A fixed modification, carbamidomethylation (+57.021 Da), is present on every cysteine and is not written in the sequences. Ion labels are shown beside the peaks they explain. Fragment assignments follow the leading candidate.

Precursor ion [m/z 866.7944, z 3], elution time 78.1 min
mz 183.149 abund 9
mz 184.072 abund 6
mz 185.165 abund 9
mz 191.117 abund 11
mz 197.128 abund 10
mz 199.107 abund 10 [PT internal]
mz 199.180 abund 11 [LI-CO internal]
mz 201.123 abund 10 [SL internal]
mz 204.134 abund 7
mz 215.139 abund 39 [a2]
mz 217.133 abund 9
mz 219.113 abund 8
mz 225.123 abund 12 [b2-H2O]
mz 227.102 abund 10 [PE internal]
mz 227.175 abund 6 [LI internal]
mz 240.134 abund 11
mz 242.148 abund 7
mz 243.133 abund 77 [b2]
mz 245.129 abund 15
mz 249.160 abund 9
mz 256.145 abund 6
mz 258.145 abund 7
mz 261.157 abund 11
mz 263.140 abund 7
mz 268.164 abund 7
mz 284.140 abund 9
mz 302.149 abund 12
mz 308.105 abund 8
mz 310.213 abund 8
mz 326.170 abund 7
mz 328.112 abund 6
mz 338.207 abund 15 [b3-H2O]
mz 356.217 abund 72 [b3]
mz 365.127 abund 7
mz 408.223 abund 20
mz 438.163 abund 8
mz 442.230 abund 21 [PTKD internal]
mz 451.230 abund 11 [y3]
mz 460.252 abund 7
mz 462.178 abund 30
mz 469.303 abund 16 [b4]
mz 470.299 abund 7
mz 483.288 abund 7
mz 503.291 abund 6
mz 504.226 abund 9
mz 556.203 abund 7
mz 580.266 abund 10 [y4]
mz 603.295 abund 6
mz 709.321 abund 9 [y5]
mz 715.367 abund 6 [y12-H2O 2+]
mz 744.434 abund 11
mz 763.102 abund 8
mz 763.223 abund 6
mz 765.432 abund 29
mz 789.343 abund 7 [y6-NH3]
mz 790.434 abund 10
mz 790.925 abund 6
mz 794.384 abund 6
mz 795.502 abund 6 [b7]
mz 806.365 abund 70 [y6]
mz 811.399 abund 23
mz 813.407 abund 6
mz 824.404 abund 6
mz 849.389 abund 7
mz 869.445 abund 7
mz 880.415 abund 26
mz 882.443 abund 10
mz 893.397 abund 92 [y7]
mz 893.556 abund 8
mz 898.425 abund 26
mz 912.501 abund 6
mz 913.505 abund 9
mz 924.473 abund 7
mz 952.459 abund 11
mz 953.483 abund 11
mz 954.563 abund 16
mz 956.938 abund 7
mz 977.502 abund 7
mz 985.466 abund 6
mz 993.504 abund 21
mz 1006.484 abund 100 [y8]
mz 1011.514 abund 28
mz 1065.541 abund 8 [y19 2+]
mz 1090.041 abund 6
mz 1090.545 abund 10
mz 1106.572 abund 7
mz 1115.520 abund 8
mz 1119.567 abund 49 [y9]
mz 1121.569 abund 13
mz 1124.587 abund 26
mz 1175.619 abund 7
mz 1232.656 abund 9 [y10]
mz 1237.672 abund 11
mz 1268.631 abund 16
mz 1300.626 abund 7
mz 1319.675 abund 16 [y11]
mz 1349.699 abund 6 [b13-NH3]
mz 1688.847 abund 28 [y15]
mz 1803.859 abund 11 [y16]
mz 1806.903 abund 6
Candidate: ELIIPTKDPSGQSLILSPEEFER (confidence 0.99)
PTMs: none; Molecular formula: C116H188N28O39; Calculated monoisotopic mass: 2597.3588 Da; Precursor mass error: +1.0 ppm; Cleavages seen: 14 of 22; Measured neutral mass: 2597.361 Da

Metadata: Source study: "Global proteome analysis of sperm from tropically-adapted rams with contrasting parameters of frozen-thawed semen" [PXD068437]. Sample: Ovis aries. Label-free shotgun proteomics of sperm from tropically adapted hair rams classified as high or low semen freezability based on the loss of post-thaw motility. Each ram contributed two pooled sperm samples, from odd- and even-numbered collection days, each run in technical duplicate. The aim was to find proteins linked to sperm cryotolerance. Experimental condition: strain: hair sheep. Enzyme: trypsin. MS instrument: Q Exactive Plus.